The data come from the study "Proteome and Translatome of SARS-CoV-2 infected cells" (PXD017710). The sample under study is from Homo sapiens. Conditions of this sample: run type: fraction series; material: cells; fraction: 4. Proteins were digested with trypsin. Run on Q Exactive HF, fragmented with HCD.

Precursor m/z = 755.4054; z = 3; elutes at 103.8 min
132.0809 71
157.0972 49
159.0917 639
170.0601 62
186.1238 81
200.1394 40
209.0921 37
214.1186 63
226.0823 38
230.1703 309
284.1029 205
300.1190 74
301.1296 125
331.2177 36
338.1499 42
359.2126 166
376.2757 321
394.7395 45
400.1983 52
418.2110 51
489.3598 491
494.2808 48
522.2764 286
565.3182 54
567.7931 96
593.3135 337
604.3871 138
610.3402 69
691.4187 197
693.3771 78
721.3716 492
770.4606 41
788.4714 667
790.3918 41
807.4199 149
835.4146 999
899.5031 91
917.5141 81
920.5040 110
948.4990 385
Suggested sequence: [+229.1629]-EYAQNIWNVEPSDLK[+229.1629], 99%
Molecular formula: C97[13C]8H160N22[15N]2O31 | Monoisotopic mass: 2263.1890 Da | Matched intensity: 89% | Bonds covered: 12 of 14 | Protein's organism: Homo sapiens | Measured neutral mass: 2263.194 Da
Explained peaks: 376.2757 y1 +K[+229.1629], 489.3598 y2 +L, 604.3871 y3 +D, 691.4187 y4 +S, 788.4714 y5 +P, 394.7395 y5++, 917.5141 y6 +E, 359.2126 b1 +[+229.1629]-E, 522.2764 b2 +Y, 593.3135 b3 +A, 721.3716 b4 +Q, 835.4146 b5 +N, 948.4990 b6 +I, 770.4606 y5-H2O, 899.5031 y6-H2O, 331.2177 a1, 494.2808 a2, 565.3182 a3, 693.3771 a4, 807.4199 a5, 920.5040 a6, 186.1238 internal-NV-CO, 214.1186 internal-NV, 300.1190 internal-PSD, 301.1296 internal-WN, 400.1983 internal-WNV, 159.0917 W immonium, 230.1703 cleaved tag